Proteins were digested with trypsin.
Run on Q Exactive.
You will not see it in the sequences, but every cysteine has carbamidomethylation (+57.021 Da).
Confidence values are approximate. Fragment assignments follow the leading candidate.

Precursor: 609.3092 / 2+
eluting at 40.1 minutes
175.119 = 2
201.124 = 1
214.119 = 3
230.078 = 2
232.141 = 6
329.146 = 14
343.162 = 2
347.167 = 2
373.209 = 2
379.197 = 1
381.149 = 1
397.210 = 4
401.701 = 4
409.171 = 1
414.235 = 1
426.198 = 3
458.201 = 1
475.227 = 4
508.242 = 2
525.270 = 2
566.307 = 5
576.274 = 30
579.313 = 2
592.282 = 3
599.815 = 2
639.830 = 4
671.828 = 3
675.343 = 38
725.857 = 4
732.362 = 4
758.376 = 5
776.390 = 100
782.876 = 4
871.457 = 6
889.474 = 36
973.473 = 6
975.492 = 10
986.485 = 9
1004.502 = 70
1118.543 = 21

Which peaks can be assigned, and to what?
175.119 [y1], 232.141 [y2], 347.167 [y3], 475.227 [y4], 576.274 [y5], 675.343 [y6], 776.390 [y7], 889.474 [y8], 1004.502 [y9], 1118.543 [y10], 214.119 [b2], 329.146 [b3], 871.457 [b8], 986.485 [b9], 458.201 [y4-NH3], 758.376 [y7-H2O], 525.270 [b5-H2O], 201.124 [TV internal], 230.078 [ND internal], 343.162 [NDL internal]

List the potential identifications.
1) VNDLTVTQDGR [confident, 99%]